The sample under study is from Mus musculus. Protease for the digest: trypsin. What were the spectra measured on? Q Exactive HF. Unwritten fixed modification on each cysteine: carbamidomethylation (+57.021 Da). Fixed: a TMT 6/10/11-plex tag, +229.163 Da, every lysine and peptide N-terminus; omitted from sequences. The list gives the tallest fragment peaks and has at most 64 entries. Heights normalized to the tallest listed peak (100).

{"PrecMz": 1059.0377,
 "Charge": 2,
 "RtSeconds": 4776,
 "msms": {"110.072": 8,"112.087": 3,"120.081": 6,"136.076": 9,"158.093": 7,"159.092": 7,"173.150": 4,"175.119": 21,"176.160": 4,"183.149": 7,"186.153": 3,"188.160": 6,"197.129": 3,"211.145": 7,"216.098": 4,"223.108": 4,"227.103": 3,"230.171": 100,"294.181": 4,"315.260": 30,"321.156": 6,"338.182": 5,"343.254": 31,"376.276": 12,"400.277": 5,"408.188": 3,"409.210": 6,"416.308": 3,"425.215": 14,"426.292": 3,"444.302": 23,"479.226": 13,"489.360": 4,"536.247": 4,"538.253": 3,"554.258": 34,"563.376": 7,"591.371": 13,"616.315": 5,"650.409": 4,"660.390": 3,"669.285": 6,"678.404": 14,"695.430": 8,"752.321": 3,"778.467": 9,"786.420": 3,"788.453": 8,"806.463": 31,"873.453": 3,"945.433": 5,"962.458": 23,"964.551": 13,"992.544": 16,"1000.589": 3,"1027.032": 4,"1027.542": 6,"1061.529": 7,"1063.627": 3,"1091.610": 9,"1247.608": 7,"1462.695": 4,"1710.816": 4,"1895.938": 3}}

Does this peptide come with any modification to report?
Yes, the following: oxidation on M10.

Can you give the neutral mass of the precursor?
From (m/z − 1.00728) × 2 we get 2116.061 Da.

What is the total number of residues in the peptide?
Peptide length = 15 residues.

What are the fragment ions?
y1 175.119, y2 338.182, y3 425.215, y4 554.258, y5 669.285, b1 343.254, b2 444.302, b3 591.371, b4 678.404, b5 806.463, b6 992.544, b7 1091.610, y1-NH3 158.093, y2-NH3 321.156, y3-NH3 408.188, y4-H2O 536.247, y6-CH4SO 752.321, y8-CH4SO 962.458, y9-CH4SO 1061.529, y10-CH4SO 1247.608, y12-CH4SO 1462.695, y14-CH4SO 1710.816, b2-H2O 426.292, b4-H2O 660.390, b5-H2O 788.453, a1 315.260, a2 416.308, a3 563.376, a4 650.409, a5 778.467, a6 964.551, p-CH4SO^2 1027.032, internal-PL-CO 183.149, internal-VP 197.129, internal-PL 211.145, internal-SQ 216.098, Imm-R-NH3 112.087, Imm-F 120.081, Imm-Y 136.076, Imm-W 159.092, whole tag 230.171, p-CH4SO^2 iso1 1027.542

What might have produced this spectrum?
ITFSQWVPLM[Oxidation]DESYR
Estimated confidence: 99%
Also possible: -

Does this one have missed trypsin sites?
The peptide contains none.

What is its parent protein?
Bifunctional epoxide hydrolase 2 (Ephx2, P34914), residues 58 to 72.

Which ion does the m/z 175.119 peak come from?
Peak at m/z 175.119, assigned y1: the last residue (R), charge 1+.